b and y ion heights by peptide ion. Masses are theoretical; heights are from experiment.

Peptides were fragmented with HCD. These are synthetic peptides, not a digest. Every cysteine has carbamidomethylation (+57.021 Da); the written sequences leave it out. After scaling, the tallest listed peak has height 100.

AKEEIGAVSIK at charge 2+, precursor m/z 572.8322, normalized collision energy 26
(147.113 : 8) <y1>
(200.139 : 41) <b2>
(260.197 : 3) <y2>
(329.182 : 14) <b3>
(347.229 : 11) <y3>
(446.297 : 3) <y4>
(458.225 : 9) <b4>
(517.334 : 3) <y5>
(537.314 : 26) <y10^2+>
(571.309 : 12) <b5>
(574.356 : 32) <y6>
(687.440 : 24) <y7>
(699.367 : 1) <b7>
(798.436 : 6) <b8>
(816.483 : 29) <y8>
(885.468 : 4) <b9>
(945.525 : 100) <y9>
(998.552 : 4) <b10>

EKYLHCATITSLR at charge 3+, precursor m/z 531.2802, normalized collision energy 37
(175.119 : 34) <y1>
(258.145 : 3) <b2>
(288.203 : 7) <y2>
(336.179 : 2) <b5^2+>
(375.235 : 25) <y3>
(416.195 : 1) <b6^2+>
(421.208 : 7) <b3>
(451.713 : 1) <b7^2+>
(476.283 : 100) <y4>
(529.774 : 34) <y9^2+>
(534.292 : 1) <b4>
(586.316 : 4) <y10^2+>
(589.367 : 46) <y5>
(667.848 : 5) <y11^2+>
(671.351 : 5) <b5>
(690.414 : 52) <y6>
(731.895 : 2) <y12^2+>
(761.452 : 44) <y7>
(902.419 : 1) <b7>
(921.482 : 51) <y8>
(1003.467 : 2) <b8>
(1058.541 : 8) <y9>
(1171.625 : 1) <y10>

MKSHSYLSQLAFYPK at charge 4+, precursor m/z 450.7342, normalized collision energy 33
(147.113 : 21) <y1>
(244.166 : 100) <y2>
(277.652 : 1) <y4^2+>
(283.143 : 8) <b7^3+>
(312.153 : 2) <b8^3+>
(367.668 : 4) <b6^2+>
(407.229 : 21) <y3>
(424.210 : 20) <b7^2+>
(467.726 : 19) <b8^2+>
(484.234 : 3) <b4>
(531.755 : 19) <b9^2+>
(554.297 : 27) <y4>
(571.266 : 2) <b5>
(625.334 : 28) <y5>
(734.329 : 4) <b6>
(738.419 : 5) <y6>
(847.413 : 6) <b7>
(934.445 : 4) <b8>
(1062.504 : 4) <b9>

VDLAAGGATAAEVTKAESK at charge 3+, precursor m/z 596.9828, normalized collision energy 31
(147.113 : 39) <y1>
(234.145 : 31) <y2>
(328.187 : 40) <b3>
(363.187 : 8) <y3>
(399.224 : 13) <b4>
(434.225 : 18) <y4>
(517.280 : 6) <y10^2+>
(562.320 : 9) <y5>
(567.804 : 23) <y11^2+>
(603.322 : 9) <y12^2+>
(631.833 : 32) <y13^2+>
(660.344 : 100) <y14^2+>
(663.367 : 23) <y6>
(695.862 : 80) <y15^2+>
(731.381 : 52) <y16^2+>
(762.436 : 17) <y7>
(891.478 : 21) <y8>
(962.515 : 43) <y9>
(1033.552 : 31) <y10>
(1134.600 : 32) <y11>
(1205.637 : 6) <y12>
(1262.659 : 8) <y13>
(1319.680 : 12) <y14>